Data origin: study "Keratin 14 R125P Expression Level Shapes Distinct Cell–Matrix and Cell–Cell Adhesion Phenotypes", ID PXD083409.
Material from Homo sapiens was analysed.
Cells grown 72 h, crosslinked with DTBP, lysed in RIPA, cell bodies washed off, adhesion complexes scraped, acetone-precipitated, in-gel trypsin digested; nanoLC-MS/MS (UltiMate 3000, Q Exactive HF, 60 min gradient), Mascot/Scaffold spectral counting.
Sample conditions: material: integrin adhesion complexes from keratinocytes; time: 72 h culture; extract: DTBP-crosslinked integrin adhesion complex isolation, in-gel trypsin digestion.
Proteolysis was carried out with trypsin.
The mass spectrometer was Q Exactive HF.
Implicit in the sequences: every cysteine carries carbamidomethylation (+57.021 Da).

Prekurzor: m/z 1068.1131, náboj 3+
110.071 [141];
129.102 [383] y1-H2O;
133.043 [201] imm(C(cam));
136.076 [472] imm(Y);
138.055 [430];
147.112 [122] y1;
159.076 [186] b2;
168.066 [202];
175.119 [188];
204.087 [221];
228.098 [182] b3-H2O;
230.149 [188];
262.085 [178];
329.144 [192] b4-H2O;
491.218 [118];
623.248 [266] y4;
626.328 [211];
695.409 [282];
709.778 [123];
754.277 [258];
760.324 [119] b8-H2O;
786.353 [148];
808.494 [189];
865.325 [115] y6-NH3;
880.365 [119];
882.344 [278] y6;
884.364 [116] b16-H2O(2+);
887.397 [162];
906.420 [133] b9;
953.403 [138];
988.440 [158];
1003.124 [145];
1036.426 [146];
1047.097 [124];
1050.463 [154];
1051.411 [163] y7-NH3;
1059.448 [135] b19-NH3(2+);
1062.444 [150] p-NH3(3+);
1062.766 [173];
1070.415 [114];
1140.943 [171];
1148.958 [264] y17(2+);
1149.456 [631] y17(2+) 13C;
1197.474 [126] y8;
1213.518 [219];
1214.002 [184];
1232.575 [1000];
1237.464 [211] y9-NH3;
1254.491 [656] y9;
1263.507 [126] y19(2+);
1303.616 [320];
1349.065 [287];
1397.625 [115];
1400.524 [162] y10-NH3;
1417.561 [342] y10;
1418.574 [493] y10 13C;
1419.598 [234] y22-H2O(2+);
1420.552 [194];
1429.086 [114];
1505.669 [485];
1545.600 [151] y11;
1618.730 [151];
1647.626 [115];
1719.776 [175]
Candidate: ASSTCGLTKPETYCTQYGEWQMK(+27.99)CCK - doubtful